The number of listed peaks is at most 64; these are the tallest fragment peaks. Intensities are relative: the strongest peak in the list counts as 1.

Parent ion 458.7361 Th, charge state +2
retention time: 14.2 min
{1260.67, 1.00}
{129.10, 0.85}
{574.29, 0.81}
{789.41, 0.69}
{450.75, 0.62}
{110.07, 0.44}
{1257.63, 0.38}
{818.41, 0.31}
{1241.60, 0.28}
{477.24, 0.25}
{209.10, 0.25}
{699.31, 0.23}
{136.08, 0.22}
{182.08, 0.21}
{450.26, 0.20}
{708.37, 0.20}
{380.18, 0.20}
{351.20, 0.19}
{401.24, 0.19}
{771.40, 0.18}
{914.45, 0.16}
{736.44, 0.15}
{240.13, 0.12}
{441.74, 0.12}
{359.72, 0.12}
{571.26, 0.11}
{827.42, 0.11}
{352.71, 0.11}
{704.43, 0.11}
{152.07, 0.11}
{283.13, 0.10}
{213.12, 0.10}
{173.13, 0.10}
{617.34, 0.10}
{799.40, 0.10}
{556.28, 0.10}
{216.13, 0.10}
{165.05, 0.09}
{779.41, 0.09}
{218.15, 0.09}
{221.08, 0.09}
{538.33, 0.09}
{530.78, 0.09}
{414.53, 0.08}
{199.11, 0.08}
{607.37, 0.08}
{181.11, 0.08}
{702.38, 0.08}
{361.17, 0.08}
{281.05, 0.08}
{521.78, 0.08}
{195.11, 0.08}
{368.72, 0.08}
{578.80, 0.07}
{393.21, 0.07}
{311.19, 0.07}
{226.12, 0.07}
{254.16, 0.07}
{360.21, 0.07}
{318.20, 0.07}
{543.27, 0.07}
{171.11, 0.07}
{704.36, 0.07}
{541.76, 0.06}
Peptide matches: {"HAFSGAQKA": 0.90}
PTMs: none; Calculated monoisotopic mass: 915.4563 Da; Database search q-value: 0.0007; Order not shown by the fragments: F3-A6
Assignments: 218.15 (y_2), 708.37 (y_7), 779.41 (y_8), 209.10 (b_2), 571.26 (b_6), 827.42 (b_8), 181.11 (a_2), 543.27 (a_6), 110.07 (imm(H))
Likely also present: KSKPPPTY [z=2] - 182.08 (y_1), 216.13 (b_2), 283.13 (y_2), 380.18 (y_3), 477.24 (y_4), 538.33 (b_5), 574.29 (y_5), 702.38 (y_6), 736.44 (b_7), 789.41 (y_7)

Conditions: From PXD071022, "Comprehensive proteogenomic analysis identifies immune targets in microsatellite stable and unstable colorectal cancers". The sample was prepared from Homo sapiens. Conditions of this sample: material: primary tumor tissue (colon); clinical group: colorectal adenocarcinoma; extract: HLA class I peptides (W6/32 immunoprecipitation). Sample preparation did not include digestion with a protease. Source instrument: Orbitrap Ascend.